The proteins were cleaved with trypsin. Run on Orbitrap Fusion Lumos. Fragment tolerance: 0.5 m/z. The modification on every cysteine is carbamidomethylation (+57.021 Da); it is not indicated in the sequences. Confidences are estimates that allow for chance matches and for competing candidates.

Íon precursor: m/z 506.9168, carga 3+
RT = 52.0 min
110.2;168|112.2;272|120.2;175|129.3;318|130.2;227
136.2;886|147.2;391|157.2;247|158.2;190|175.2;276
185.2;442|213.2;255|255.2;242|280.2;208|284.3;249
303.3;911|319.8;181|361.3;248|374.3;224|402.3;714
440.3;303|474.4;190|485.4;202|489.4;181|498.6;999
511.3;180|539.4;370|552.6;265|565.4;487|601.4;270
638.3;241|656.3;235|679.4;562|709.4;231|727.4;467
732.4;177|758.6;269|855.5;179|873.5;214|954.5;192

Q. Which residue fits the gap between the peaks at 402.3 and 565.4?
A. A difference of 163.1 is observed; it matches tyrosine (Y), residue mass 163.1.

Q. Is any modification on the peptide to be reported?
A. Yes. Modification(s): oxidation on M5.

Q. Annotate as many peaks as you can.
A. 175.2 -> y1, 303.3 -> y3, 402.3 -> y4, 565.4 -> y5, 679.4 -> y6, 255.2 -> b4 2+, 656.3 -> b5, 727.4 -> b6, 954.5 -> b8, 157.2 -> y1-H2O, 638.3 -> b5-H2O, 709.4 -> b6-H2O, 110.2 -> imm H, 136.2 -> imm Y

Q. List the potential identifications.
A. EEHLM(+15.99)ALNYVAGR
ID confidence: 0.99

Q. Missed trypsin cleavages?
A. No, none.